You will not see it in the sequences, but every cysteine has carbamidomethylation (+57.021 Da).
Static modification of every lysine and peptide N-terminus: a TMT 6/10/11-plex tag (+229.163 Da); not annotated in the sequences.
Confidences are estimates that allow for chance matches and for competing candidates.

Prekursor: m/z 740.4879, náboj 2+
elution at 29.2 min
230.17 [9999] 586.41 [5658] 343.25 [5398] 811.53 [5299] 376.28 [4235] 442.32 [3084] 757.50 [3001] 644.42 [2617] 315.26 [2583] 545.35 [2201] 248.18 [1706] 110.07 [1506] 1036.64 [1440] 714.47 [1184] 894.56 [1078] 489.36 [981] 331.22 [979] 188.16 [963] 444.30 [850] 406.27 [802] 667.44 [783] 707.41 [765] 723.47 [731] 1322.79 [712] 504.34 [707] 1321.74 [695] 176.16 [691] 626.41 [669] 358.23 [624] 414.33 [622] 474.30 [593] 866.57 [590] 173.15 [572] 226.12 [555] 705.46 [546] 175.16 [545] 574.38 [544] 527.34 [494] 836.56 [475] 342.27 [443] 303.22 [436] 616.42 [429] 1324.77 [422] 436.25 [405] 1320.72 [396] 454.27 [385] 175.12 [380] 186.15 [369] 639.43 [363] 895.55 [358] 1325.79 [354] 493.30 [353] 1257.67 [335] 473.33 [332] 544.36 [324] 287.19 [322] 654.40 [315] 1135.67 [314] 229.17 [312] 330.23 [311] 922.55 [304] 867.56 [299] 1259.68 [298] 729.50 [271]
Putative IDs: {"TLTVLHPLK": 0.99}
Modified residues: only the fixed ones
Elemental formula: C64[13C]8H124N14[15N]2O16
Matched intensity: 49%
Backbone bonds with an ion: 8 of 8
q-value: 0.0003
Organism: Homo sapiens
Observed mass: 1478.961 Da
Order taken from the database: none
Assignments:
230.17  cleaved tag
586.41  y3
376.28  y1
757.50  b5
644.42  b4
545.35  b3
110.07  immonium H
894.56  b6
489.36  y2
331.22  b1
444.30  b2
723.47  y4
626.41  b4-H2O
866.57  a6
705.46  y4-H2O
527.34  b3-H2O
836.56  y5
303.22  a1
616.42  a4
Likely also present: IVPQPPLQK, charge 2, m/z 739.48; its peaks: b2 442.32, y2 504.34, b4 667.44, y4 714.47, y5 811.53, y7 1036.64

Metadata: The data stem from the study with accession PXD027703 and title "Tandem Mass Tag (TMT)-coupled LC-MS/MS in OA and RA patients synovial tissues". The sample comes from Homo sapiens. Experimental condition: run type: fraction series; material: synovial tissue; mixed groups: rheumatoid arthritis pools and osteoarthritis pools; extract: high pH reversed-phase peptide fraction. Cleavage enzyme: trypsin. Which instrument and fragmentation? Q Exactive and HCD.